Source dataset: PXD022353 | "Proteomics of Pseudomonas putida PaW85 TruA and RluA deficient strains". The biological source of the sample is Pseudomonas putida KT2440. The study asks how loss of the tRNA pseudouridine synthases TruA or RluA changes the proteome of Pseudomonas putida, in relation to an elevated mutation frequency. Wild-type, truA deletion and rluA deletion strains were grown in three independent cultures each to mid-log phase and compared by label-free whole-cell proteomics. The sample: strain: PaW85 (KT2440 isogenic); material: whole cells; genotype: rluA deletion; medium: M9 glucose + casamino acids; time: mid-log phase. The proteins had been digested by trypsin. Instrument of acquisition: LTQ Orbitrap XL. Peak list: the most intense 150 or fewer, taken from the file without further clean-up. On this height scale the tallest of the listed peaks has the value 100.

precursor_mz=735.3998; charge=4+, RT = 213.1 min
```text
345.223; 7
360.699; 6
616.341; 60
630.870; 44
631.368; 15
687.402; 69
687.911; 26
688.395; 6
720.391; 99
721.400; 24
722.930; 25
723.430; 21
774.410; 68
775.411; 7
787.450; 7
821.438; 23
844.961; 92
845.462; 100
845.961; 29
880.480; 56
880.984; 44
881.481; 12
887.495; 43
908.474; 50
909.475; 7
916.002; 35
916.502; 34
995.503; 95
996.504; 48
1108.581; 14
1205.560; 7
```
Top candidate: LAESHKPLVATLLAEDAALSSTPEAYLK
Conf.: good
PTMs: none; Calculated monoisotopic mass: 2937.5699 Da; Error: +0.1 ppm; Protein match: 2,3,4,5-tetrahydropyridine-2,6-dicarboxylate N-succinyltransferase (dapD, Q88MP1); Protein positions: 82-109; Taxon: Pseudomonas putida; Measured neutral mass: 2937.570 Da; Order taken from the database: L1-L12, P23-K28
Ion assignments: y6++ 360.70, b12++ 630.87, b12++ isotope 631.37, b13++ 687.40, y6 720.39, y6 isotope 721.40, b14++ 722.93, b14++ isotope 723.43, b15++ 787.45, y7 821.44, b16++ 844.96, b16++ isotope 845.46, b16++ 2nd isotope 845.96, b17++ 880.48, b17++ isotope 880.98, b17++ 2nd isotope 881.48, y8 908.47, y8 isotope 909.48, b18++ 916.00, b18++ isotope 916.50, y9 995.50, y9 isotope 996.50, y10 1108.58